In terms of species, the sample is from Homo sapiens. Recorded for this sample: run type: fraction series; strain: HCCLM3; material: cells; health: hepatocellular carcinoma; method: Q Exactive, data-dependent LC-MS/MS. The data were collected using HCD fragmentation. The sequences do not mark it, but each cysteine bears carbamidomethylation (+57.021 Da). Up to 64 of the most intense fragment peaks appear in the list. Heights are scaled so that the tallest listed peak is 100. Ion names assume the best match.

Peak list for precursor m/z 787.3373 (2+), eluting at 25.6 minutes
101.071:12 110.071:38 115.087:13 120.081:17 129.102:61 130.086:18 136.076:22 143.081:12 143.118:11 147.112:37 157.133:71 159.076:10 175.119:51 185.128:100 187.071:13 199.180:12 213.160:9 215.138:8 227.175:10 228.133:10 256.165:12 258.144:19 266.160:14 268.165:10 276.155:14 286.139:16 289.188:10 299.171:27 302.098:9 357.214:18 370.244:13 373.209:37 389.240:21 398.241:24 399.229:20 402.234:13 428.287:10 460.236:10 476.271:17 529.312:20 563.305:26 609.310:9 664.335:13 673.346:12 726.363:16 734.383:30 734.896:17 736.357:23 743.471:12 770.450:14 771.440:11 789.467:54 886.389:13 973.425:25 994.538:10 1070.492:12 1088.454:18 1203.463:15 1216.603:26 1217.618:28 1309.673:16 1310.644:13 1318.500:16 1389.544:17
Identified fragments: 147.112: y1 +K; 276.155: y2 +E; 389.240: y3 +L; 476.271: y4 +S; 563.305: y5 +S; 726.363: y6 +Y; 886.389: y7 +C; 973.425: y8 +S; 1088.454: y9 +D; 1318.500: y11 +DD; 1389.544: y12 +A; 185.128: b2 +LA; 256.165: b3 +A; 129.102: y1-H2O; 130.086: y1-NH3; 258.144: y2-H2O; 157.133: a2; 302.098: internal ADD; 136.076: imm Y
Suggested sequence: LAADDDSCYSSLEK (confidence 99%)
Theoretical neutral mass: 1572.6614 Da | Backbone bonds with an ion: 11 of 13 | Observed mass: 1572.660 Da | Order not fixed by the main ion series: L1-A2